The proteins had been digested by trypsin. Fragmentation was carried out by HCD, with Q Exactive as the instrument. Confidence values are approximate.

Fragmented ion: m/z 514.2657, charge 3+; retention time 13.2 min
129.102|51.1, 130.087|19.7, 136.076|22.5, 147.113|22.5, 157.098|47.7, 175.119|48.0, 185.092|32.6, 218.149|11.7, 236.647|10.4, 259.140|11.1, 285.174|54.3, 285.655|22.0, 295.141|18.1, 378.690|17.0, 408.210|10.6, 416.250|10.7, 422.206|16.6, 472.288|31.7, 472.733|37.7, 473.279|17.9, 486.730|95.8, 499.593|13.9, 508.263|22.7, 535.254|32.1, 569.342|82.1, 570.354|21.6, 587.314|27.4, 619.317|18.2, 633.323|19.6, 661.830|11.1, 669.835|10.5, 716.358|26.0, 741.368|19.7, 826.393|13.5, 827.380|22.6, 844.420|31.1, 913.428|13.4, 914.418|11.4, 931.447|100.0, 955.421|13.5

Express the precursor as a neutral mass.
Take the m/z, subtract 1.00728, multiply what remains by 3, and you get 1539.775 Da.

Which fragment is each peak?
175.119 -> y1+ +R; 472.288 -> y4+ +PVT; 236.647 -> y4++; 569.342 -> y5+ +P; 285.174 -> y5++; 285.655 -> b4++; 378.690 -> b6++ +GE; 422.206 -> b7++ +S; 486.730 -> b8++ +E; 535.254 -> b9++ +P; 633.323 -> b11++ +PV; 259.140 -> y2-NH3+; 955.421 -> b8-NH3+; 508.263 -> parent-H2O+++

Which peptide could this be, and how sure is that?
RRQEGESEPPVTR
Confidence in the match: secure, 99%

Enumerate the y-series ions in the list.
y1, y4 and y5.